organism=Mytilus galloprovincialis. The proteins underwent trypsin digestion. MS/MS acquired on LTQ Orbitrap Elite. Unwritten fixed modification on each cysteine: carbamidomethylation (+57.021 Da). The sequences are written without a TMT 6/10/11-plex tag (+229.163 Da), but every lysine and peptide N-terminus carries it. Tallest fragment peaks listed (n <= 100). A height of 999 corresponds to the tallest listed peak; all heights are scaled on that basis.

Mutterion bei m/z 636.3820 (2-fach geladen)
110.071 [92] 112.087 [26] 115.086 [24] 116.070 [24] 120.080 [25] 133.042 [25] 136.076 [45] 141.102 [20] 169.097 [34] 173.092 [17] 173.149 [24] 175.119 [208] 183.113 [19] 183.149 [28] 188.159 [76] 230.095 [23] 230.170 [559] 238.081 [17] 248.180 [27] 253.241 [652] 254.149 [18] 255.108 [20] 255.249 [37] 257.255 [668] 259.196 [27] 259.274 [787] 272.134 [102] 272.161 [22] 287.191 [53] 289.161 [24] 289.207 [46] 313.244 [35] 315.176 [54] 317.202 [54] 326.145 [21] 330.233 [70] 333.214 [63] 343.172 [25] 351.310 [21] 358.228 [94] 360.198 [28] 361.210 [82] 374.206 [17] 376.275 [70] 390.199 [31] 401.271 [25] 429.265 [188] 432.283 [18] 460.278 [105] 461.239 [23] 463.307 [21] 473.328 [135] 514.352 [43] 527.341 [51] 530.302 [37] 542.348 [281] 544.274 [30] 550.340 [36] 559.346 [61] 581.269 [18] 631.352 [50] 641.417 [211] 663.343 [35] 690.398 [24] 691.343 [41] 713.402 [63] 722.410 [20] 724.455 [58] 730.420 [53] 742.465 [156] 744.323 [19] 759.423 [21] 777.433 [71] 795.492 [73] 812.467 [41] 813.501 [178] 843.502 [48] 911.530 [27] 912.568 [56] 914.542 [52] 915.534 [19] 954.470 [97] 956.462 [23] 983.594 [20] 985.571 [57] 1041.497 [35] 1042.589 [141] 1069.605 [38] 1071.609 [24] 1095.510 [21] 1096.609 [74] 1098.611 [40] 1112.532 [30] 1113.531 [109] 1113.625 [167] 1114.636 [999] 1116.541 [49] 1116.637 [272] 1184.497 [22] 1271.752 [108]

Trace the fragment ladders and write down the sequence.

Precursor neutral mass is 1270.749 Da (m/z 636.3820, charge state 2+).

The y ladder begins at 19.018 (water plus a proton) and is read from the C-terminus:
y1 175.119: +156.101 = R
y2 289.161: +114.042 = N
y3 360.198: +71.037 = A
y5 530.302: +170.104 = possibly A + V, or G + L/I (order not shown)
y6 631.352: +101.050 = T
y7 730.420: +99.068 = V
y8 843.502: +113.082 = L/I
y9 914.542: +71.040 = A
y10 985.571: +71.029 = A
From the final y ion to the full peptide (MH+): 286.19 = G with the terminal +229.16

b series, N-terminal end first, starting from the mass of a proton (1.007):
b1 287.191: +286.184 = G with the terminal +229.16
b2 358.228: +71.037 = A
b3 429.265: +71.037 = A
b4 542.348: +113.083 = L/I
b5 641.417: +99.069 = V
b6 742.465: +101.048 = T
b7 813.501: +71.036 = A
b8 912.568: +99.067 = V
End of the b ladder to MH+ - H2O: 341.18 = a stretch of undetermined residues

The spectrum is assigned to GAAIVTAVANR, calculated mass 1270.756 Da. Caveat: nothing in these steps tells L from I.

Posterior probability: 0.90
Ion assignments: 112.09 is R-NH3 immonium, 175.12 is y1, 230.17 is whole tag, 254.15 is int(VTA-H2O), 259.20 is a1, 272.13 is y2-NH3, 272.16 is int(VTA), 287.19 is b1, 289.16 is y2, 330.23 is a2, 343.17 is y3-NH3, 358.23 is b2, 360.20 is y3, 401.27 is a3, 429.27 is b3, 514.35 is a4, 530.30 is y5, 542.35 is b4, 631.35 is y6, 641.42 is b5, 724.46 is b6-H2O, 730.42 is y7, 742.47 is b6, 795.49 is b7-H2O, 813.50 is b7, 843.50 is y8, 912.57 is b8, 914.54 is y9, 985.57 is y10, 1271.75 is precursor